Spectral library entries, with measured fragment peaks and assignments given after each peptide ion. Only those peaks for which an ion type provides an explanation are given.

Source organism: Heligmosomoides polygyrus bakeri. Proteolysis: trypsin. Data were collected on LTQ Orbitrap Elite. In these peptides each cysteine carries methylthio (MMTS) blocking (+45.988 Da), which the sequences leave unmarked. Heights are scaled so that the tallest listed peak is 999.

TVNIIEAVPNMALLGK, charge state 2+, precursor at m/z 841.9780
102.054	13	immonium E
147.115	26	y1
173.127	211	a2
204.134	81	y2
212.104	28	PN internal
214.119	61	VN internal
228.134	239	NI internal
315.166	999	b3
327.202	36	VNI internal
341.218	100	NII internal
400.255	272	a4
410.237	47	b4-H2O
428.251	545	b4
470.259	43	NIIE internal
501.340	57	y5
523.324	51	b5-H2O
527.265	131	PNMAL internal
541.329	68	b5
632.380	40	y6
640.353	145	PNMALL internal
652.366	40	b6-H2O
670.379	54	b6
723.402	107	b7-H2O
741.420	73	b7
746.428	22	y7
942.544	301	y9
1013.582	359	y10
1124.607	52	y11-H2O
1142.623	685	y11
1255.707	625	y12
1368.788	86	y13
1482.830	46	y14
Estimated confidence: 99%

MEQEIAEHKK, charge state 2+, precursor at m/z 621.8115
101.070	242	immonium Q
104.052	325	immonium M
110.071	143	immonium H
147.112	266	y1
230.113	60	EQ-CO internal
233.095	898	a2
240.097	141	EQ-H2O internal
258.108	366	EQ internal
261.090	833	b2
266.159	137	HK internal
275.208	281	y2
338.146	82	AEH internal
389.149	448	b3
466.242	137	AEHK internal
482.761	933	y8-H2O++
491.770	628	y8++
518.191	481	b4
541.310	266	y4
547.286	512	y9-H2O++
556.292	560	y9++
612.345	964	y5
631.280	108	b5
702.313	55	b6
725.431	733	y6
854.474	952	y7
965.505	497	y8-NH3
982.531	999	y8
1093.556	111	y9-H2O
1096.508	177	b9
1111.573	372	y9
Estimated confidence: 99%

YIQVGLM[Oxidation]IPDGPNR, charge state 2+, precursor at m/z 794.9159
101.070	237	immonium Q
136.075	336	immonium Y
175.118	58	y1
200.138	175	QV-CO internal
228.133	169	QV internal
249.159	697	a2
277.154	327	b2
285.155	54	QVG internal
318.150	63	GLM[Oxidation] internal
386.213	37	y3
398.241	35	IQVG internal
405.213	945	b3
417.216	42	VGLM[Oxidation] internal
443.236	470	y4
476.285	62	a4
504.282	131	b4
561.305	98	b5
592.810	72	y11++
647.832	359	y12-H2O++
655.316	999	y6
656.840	160	y12++
674.386	69	b6
762.907	90	parent-CH4SO++
768.400	266	y7
786.407	64	parent-NH3++
821.424	103	b7
851.436	77	y8-CH4SO
915.436	319	y8
934.510	62	b8
1021.540	225	y10-CH4SO
1028.519	153	y9
1085.539	948	y10
1120.608	108	y11-CH4SO
1184.607	478	y11
1295.628	62	y12-NH3
1312.668	211	y12
Estimated confidence: 90%

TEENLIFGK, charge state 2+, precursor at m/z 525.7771
102.055	43	immonium E
120.080	26	immonium F
147.112	73	y1
200.139	16	NL-CO internal
203.103	999	a2
213.087	64	b2-H2O
228.135	46	NL internal
231.097	574	b2
241.082	19	EE-H2O internal
244.095	60	EN internal
259.093	23	EE internal
333.192	15	y3-H2O
351.202	644	y3
357.177	158	ENL internal
360.141	62	b3
464.287	236	y4
470.260	71	ENLI internal
516.767	36	parent-H2O++
577.372	95	y5
674.387	18	y6-NH3
691.414	197	y6
700.351	11	b6
802.445	103	y7-H2O
820.457	681	y7
931.486	45	y8-H2O
949.499	130	y8
Estimated confidence: 99%